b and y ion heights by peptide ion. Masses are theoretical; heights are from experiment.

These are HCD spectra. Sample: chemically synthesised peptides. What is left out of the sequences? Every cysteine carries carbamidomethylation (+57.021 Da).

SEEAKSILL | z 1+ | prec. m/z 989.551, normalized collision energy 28
217.082	29	b2
346.124	53	b3
417.162	69	b4
545.257	40	b5
573.397	29	y5
632.289	79	b6
644.434	18	y6
745.373	100	b7
773.477	9	y7
858.457	87	b8

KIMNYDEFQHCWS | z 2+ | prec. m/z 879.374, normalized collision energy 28
242.186	21	b2
292.129	13	y2
373.227	20	b3
452.160	33	y3
487.270	4	b4
589.219	55	y4
650.333	7	b5
653.798	47	b10^2
717.277	13	y5
733.813	100	b11^2
765.360	22	b6
826.853	41	b12^2
864.346	21	y6
894.403	15	b7
993.388	15	y7
1041.471	18	b8
1108.415	18	y8
1169.530	36	b9
1271.479	12	y9
1306.589	22	b10
1385.521	11	y10
1516.562	15	y11

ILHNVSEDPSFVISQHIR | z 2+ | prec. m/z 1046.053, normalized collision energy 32
175.119	7	y1
288.203	4	y2
364.234	42	b3
425.262	6	y3
478.277	26	b4
553.320	3	y4
577.346	21	b5
640.353	13	y5
664.378	3	b6
753.437	9	y6
793.420	3	b7
852.505	7	y7
864.439	1	y15^2
908.447	16	b8
932.969	20	y16^2
989.511	3	y17^2
999.573	3	y8
1086.605	3	y9
1183.658	100	y10
1298.685	13	y11
1338.669	1	b12
1427.728	8	y12
1514.760	31	y13
1613.828	11	y14
1727.871	13	y15